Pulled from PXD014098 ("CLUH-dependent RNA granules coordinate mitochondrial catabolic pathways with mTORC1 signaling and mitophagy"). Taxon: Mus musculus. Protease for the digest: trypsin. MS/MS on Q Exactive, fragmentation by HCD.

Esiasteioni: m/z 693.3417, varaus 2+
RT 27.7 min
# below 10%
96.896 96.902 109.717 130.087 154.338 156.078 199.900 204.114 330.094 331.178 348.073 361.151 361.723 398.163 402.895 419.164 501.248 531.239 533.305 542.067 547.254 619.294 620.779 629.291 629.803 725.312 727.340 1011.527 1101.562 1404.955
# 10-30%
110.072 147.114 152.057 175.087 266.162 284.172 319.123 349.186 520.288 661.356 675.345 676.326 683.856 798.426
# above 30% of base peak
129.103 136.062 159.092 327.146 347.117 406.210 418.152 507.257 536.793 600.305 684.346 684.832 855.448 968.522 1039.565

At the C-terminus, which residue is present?
Residue: lysine (K).

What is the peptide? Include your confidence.
WC(+57.02)AIGHQERTK (confident)

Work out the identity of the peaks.
mz,ion
110.072,immonium H
129.103,y_1-H2O
130.087,y_1-NH3
147.114,y_1
159.092,immonium W
319.123,a_2
347.117,b_2
418.152,b_3
520.288,y_9++
531.239,b_4
533.305,y_4
600.305,y_10++
661.356,y_5
684.346,parent-H2O++
684.832,parent-NH3++
725.312,b_6
798.426,y_6
855.448,y_7
968.522,y_8
1039.565,y_9

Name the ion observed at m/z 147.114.
At m/z 147.114: y_1, corresponding to the last residue (K), charge 1+.

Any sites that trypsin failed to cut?
1, C-terminal to R9.

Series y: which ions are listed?
y1, y4, y5, y6, y7, y8, y9 and y10.

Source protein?
Serotransferrin (TF, Q29443, Bos taurus), residues 366 to 376.